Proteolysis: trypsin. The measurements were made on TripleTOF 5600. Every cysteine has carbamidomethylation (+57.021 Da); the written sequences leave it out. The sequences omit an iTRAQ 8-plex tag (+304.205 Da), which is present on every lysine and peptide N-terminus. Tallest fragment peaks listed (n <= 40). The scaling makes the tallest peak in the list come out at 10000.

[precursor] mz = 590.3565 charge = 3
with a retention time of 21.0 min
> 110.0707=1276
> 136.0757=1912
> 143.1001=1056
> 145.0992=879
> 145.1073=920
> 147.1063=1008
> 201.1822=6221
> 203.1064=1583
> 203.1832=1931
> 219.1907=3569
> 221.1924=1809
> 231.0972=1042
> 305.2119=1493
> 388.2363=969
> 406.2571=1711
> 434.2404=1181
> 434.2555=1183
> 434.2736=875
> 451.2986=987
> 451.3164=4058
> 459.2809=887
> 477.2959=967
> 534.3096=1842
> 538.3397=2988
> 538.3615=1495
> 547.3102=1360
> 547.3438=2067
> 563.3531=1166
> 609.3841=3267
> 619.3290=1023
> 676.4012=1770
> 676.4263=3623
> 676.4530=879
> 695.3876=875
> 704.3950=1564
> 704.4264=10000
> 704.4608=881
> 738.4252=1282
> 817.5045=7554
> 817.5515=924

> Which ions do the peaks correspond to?
mz,ion
451.3164,y(1)+
538.3397,y(2)+
609.3841,y(3)+
738.4252,y(4)+
406.2571,b(1)+
477.2959,b(2)+
534.3096,b(3)+
704.4264,b(5)+
817.5045,b(6)+
459.2809,b(2)-H2O+
676.4263,a(5)+
231.0972,int. TE
305.2119,intact tag

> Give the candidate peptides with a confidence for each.
1. TAGGLLLTEASK (99%)